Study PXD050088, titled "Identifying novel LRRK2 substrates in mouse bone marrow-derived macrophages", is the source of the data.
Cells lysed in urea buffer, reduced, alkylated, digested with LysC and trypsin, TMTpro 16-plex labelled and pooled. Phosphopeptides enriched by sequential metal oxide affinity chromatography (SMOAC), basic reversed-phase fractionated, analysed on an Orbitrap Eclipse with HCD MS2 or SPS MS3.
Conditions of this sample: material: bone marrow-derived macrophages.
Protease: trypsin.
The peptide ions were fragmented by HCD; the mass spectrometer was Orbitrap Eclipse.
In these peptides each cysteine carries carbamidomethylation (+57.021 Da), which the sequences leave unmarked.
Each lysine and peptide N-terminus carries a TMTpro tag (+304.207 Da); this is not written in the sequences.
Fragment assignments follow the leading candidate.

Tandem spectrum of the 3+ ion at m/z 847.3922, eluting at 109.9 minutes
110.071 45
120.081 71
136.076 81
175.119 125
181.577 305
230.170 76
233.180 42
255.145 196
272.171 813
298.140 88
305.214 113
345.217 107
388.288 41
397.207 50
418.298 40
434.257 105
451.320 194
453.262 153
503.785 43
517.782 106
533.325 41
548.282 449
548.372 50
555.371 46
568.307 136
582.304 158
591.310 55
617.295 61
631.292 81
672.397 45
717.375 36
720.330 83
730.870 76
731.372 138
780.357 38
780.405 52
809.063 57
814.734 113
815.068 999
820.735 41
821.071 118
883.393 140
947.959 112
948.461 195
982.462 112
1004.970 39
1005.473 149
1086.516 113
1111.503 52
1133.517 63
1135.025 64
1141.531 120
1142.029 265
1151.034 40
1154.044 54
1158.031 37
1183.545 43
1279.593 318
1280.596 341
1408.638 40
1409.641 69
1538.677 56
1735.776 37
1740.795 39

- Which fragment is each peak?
  - immonium F, 120.081
- immonium Y, 136.076
- y1, 175.119
- y2-17, 255.145
- y2, 272.171
- internal-EPA, 298.140
- cleaved tag, 305.214
- b3^2, 345.217
- internal-PAEV, 397.207
- b1, 434.257
- b5-98^2, 453.262
- b6-98^2, 517.782
- b2, 533.325
- y4, 548.282
- b7-98^2, 582.304
- internal-PAEVYG, 617.295
- b7^2, 631.292
- b3-17, 672.397
- y6, 720.330
- b10-98^2, 730.870
- b11-98^2, 780.405
- precursor-98^3, 814.734
- y7, 883.393
- b14-98^2, 947.959
- b14-98^2 M+1, 948.461
- y8, 982.462
- y17-98^2, 1004.970
- y9, 1111.503
- y11, 1279.593
- y11 M+1, 1280.596
- y12, 1408.638
- y12 M+1, 1409.641

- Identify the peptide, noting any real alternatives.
  EVRFS[+79.9663]EEPAEVYGDFEPR
P(correct): 99%
Also possible: none

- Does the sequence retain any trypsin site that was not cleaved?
  1, C-terminal to R3.